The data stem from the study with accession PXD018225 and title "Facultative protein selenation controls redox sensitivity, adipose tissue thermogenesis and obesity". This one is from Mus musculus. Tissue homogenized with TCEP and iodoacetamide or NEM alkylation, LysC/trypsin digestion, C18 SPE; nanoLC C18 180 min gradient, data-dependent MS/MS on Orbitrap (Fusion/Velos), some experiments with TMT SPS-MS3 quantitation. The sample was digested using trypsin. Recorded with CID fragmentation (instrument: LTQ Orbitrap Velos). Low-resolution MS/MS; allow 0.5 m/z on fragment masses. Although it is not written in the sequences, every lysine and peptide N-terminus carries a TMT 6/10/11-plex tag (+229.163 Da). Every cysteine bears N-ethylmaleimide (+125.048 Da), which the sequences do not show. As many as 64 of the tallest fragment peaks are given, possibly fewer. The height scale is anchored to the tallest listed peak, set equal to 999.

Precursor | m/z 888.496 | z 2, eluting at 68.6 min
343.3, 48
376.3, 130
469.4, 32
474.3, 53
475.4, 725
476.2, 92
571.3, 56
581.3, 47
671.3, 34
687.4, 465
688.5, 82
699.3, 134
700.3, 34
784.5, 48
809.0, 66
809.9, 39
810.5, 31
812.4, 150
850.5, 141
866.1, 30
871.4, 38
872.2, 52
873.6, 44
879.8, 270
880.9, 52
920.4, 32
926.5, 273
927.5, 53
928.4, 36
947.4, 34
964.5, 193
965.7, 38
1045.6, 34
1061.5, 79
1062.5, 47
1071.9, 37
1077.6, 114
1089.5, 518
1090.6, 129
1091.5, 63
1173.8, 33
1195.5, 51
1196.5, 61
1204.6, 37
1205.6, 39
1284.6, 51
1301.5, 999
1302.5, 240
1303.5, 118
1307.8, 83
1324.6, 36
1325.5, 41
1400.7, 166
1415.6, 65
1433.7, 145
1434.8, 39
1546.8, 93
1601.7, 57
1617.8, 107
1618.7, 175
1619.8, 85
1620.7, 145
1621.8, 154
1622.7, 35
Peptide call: LCQLNYPDVK
ID confidence: 99%
Modified residues: only the fixed ones | Elemental formula: C75[13C]8H132N16[15N]2O22S | Matched intensity: 68% | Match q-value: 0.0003 | Protein match: NAD-capped RNA hydrolase NUDT12 (Nudt12, Q9DCN1)
Annotated peaks:
343.3, 48 <b1>
376.3, 130 <y1>
469.4, 32 <n/a>
474.3, 53 <n/a>
475.4, 725 <y2>
476.2, 92 <y2 M+1>
571.3, 56 <b2>
581.3, 47 <n/a>
671.3, 34 <a3>
687.4, 465 <y4>
688.5, 82 <y4 M+1>
699.3, 134 <b3>
700.3, 34 <b3 M+1>
784.5, 48 <a4>
809.0, 66 <n/a>
809.9, 39 <n/a>
810.5, 31 <n/a>
812.4, 150 <b4>
850.5, 141 <y5>
866.1, 30 <n/a>
871.4, 38 <n/a>
872.2, 52 <n/a>
873.6, 44 <n/a>
879.8, 270 <n/a>
880.9, 52 <n/a>
920.4, 32 <n/a>
926.5, 273 <b5>
927.5, 53 <b5 M+1>
928.4, 36 <n/a>
947.4, 34 <y6-17>
964.5, 193 <y6>
965.7, 38 <n/a>
1045.6, 34 <n/a>
1061.5, 79 <a6>
1062.5, 47 <n/a>
1071.9, 37 <n/a>
1077.6, 114 <y7>
1089.5, 518 <b6>
1090.6, 129 <b6 M+1>
1091.5, 63 <n/a>
1173.8, 33 <n/a>
1195.5, 51 <n/a>
1196.5, 61 <n/a>
1204.6, 37 <n/a>
1205.6, 39 <y8>
1284.6, 51 <b8-17>
1301.5, 999 <b8>
1302.5, 240 <b8 M+1>
1303.5, 118 <n/a>
1307.8, 83 <n/a>
1324.6, 36 <n/a>
1325.5, 41 <n/a>
1400.7, 166 <b9>
1415.6, 65 <n/a>
1433.7, 145 <y9>
1434.8, 39 <y9 M+1>
1546.8, 93 <n/a>
1601.7, 57 <n/a>
1617.8, 107 <n/a>
1618.7, 175 <n/a>
1619.8, 85 <n/a>
1620.7, 145 <n/a>
1621.8, 154 <n/a>
1622.7, 35 <n/a>